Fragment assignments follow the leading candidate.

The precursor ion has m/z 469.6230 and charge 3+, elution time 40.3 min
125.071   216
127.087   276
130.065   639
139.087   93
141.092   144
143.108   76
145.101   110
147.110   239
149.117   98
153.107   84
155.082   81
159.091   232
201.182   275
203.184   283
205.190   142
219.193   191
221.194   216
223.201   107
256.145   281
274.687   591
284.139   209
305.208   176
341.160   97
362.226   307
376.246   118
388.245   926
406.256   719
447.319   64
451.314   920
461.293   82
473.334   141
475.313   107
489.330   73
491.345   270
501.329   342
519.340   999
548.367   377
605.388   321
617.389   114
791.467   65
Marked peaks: y1 +K(+304.21) = 451.314; y2 +P = 548.367; y2^2 = 274.687; y3 +G = 605.388; y4 +W = 791.467; b1 +(+304.21)-T = 406.256; b2 +L = 519.340; b2-H2O = 501.329; a2 = 491.345; internal GP-CO = 127.087; internal GP = 155.082; internal PW = 284.139; internal PWG = 341.160; immonium W = 159.091; intact tag = 305.208
Call: (+304.21)-TLPWGPK(+304.21)
Confidence: 0.99
Next best: n/a
Elemental formula: C53[13C]14H107N15[15N]2O15; Calculated mass: 1405.8543 Da; Precursor mass error: -5.1 ppm; Bond coverage: 6 of 6; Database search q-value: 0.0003; Measured neutral mass: 1405.847 Da

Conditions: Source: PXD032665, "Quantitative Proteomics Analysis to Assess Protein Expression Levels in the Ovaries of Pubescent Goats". Sample source (organism): Capra hircus. Recorded for this sample: strain: Anhui white goat; material: ovary; itraq mix: prepubertal and pubertal ovaries. Protease used: trypsin. What were the spectra measured on? Q Exactive HF.